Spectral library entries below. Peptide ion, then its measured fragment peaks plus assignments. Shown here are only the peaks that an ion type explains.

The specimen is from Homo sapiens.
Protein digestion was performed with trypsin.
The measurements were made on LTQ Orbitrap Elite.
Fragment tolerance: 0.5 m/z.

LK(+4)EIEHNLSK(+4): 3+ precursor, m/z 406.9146
	(238.1,5) "y2"
	(246.2,12) "b2"
	(301.8,14) "y5^2"
	(377.9,21) "b6^2"
	(465.3,13) "y4"
	(478.4,99) "y8-H2O^2"
	(487.4,100) "y8^2"
	(491.6,16) "b8^2"
	(535.2,24) "b9^2"
	(553.5,77) "y9^2"
	(731.4,5) "y6"
Match probability: 99%

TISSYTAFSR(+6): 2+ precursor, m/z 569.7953
	(187.0,15) "a2"
	(215.0,13) "b2"
	(415.2,6) "y3"
	(463.2,17) "y8^2"
	(469.2,7) "y4-NH3"
	(560.5,100) "precursor-H2O^2"
	(587.2,14) "y5"
	(635.3,7) "b6-H2O"
	(750.4,8) "y6"
	(837.4,5) "y7"
	(924.5,79) "y8"
	(925.4,12) "y8 13C"
Match probability: 99%

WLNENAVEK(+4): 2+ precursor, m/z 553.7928
	(272.1,26) "a2"
	(300.1,16) "b2"
	(450.2,6) "y4"
	(544.8,100) "precursor-H2O^2"
	(693.3,11) "y6"
	(807.3,72) "y7"
	(808.4,19) "y7 13C"
	(920.5,10) "y8"
Match probability: 98%

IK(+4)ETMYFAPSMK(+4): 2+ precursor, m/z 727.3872
	(246.1,13) "b2"
	(375.2,17) "b3"
	(466.3,45) "y4"
	(467.2,10) "y4 13C"
	(537.4,29) "y5"
	(589.4,8) "b5-H2O"
	(607.4,19) "b5"
	(608.4,8) "b5 13C"
	(671.1,76) "y11^2"
	(684.4,34) "y6"
	(718.2,61) "precursor-H2O^2"
	(770.4,15) "b6"
	(847.5,61) "y7"
	(848.5,27) "y7 13C"
	(917.5,18) "b7"
	(918.6,8) "b7 13C"
	(978.5,26) "y8"
	(979.6,12) "y8 13C"
	(988.5,34) "b8"
	(989.5,18) "b8 13C"
	(1068.5,9) "b9-NH3"
	(1069.6,7) "b9-NH3 13C"
	(1079.6,55) "y9"
	(1080.6,22) "y9 13C"
	(1190.5,10) "y10-H2O"
	(1191.6,9) "y10-H2O 13C"
	(1208.6,100) "y10"
	(1209.6,54) "y10 13C"
	(1303.6,9) "b11"
Match probability: 99%

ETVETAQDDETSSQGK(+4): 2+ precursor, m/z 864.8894
	(423.2,19) "y4"
	(510.3,22) "y5"
	(542.2,42) "b5-H2O"
	(611.5,68) "y6"
	(612.6,20) "y6 13C"
	(700.6,43) "y13^2"
	(750.3,72) "y14^2"
	(855.7,94) "y8"
	(971.7,20) "b9-H2O"
	(1081.5,70) "y10-NH3"
	(1098.6,100) "y10"
	(1099.8,31) "y10 13C"
	(1169.5,94) "y11"
	(1270.9,62) "y12"
Match probability: 99%